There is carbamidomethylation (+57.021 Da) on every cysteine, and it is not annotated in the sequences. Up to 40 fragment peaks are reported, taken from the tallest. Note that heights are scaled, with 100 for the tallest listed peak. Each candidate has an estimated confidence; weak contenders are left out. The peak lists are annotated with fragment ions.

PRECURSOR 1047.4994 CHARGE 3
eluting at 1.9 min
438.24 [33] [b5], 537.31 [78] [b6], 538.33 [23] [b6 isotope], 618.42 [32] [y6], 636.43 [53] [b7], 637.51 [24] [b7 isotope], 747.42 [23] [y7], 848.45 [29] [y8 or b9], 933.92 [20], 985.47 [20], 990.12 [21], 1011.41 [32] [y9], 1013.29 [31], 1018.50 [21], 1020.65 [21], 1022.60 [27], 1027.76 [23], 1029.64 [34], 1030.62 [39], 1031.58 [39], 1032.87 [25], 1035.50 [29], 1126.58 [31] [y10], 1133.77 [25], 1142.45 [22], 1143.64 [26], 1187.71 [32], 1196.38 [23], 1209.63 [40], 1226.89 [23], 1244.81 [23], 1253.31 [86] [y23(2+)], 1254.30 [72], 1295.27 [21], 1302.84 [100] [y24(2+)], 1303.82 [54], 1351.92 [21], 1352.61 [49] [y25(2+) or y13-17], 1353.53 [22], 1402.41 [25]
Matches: {"[-17.0265]-QGVGLVVDPMSLQYLMGGSVDYTEGLEGSR": 0.90}
Modifications: cyclisation to pyroglutamate on the N-terminus; Molecular formula: C136H214N34O47S2; Monoisotopic mass: 3139.4842 Da; Error: -2.5 ppm; Explained intensity: 43%; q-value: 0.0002; Residues whose order the peaks leave open: Q1-L5, D8-V20, Y22-T23, G25-R30

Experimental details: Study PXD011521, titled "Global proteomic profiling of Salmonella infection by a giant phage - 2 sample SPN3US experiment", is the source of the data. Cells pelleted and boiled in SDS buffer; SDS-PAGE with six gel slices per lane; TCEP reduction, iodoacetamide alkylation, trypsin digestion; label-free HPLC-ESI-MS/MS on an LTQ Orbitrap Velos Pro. The proteins were cleaved with trypsin. Spectra were acquired on LTQ Orbitrap Velos. The fragment scans are low resolution (about ±0.5 m/z).